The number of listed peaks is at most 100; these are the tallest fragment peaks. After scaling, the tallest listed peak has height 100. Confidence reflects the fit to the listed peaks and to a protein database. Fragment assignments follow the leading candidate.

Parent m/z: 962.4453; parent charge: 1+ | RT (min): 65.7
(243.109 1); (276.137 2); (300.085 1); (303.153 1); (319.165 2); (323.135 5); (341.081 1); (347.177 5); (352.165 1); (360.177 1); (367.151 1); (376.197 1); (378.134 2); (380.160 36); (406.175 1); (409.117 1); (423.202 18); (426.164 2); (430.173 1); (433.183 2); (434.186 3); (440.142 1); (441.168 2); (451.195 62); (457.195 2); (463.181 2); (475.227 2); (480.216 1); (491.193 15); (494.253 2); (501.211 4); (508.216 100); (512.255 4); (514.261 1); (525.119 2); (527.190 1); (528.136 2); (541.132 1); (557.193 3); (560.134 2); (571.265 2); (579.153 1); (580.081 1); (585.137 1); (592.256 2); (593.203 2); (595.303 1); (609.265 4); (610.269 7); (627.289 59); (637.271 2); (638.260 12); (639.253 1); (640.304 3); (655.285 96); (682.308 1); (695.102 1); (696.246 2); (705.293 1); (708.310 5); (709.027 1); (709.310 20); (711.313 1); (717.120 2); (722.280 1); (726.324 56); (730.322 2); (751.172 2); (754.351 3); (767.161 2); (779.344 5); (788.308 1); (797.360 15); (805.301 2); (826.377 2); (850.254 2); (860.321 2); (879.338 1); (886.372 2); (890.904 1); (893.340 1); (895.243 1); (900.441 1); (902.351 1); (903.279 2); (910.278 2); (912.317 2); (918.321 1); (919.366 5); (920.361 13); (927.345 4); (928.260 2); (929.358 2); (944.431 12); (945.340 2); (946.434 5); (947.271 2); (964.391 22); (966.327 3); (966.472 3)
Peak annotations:
NGA internal	243.109
AGF internal	276.137
b3	323.135
AGFA internal	347.177
a4	352.165
b4	380.160
a5	423.202
b5-18	433.183
b5	451.195
a6	480.216
b6-17	491.193
b6	508.216
y5	512.255
a7	627.289
b7-18	637.271
b7-17	638.260
b7-17 iso1	639.253
y7	640.304
b7	655.285
b8-18	708.310
b8	726.324
y8	754.351
b9-18	779.344
b9	797.360
prec-18	944.431
Call: (pyro)-QPNGAGFAAF (confidence 0.99)
Modified residues: cyclisation to pyroglutamate on the N-terminus | Error: +9.0 ppm | Source protein: Arf-GAP domain and FG repeat-containing protein 1 (AGFG1, P52594) | Species: Homo sapiens | Measured neutral mass: 961.438 Da | Residues whose order the peaks leave open: Q1-P2

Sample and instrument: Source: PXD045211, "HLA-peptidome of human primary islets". This sample is of Homo sapiens origin. The study asks how interferon-alpha changes the HLA class I peptide repertoire presented by pancreatic beta cells, relevant to type 1 diabetes. This dataset holds the validation arm: HLA-I-bound peptides eluted from untreated primary human islet preparations from two non-diabetic donors, each injected twice. Prep note: protease digestion skipped. Analysis was carried out on timsTOF SCP.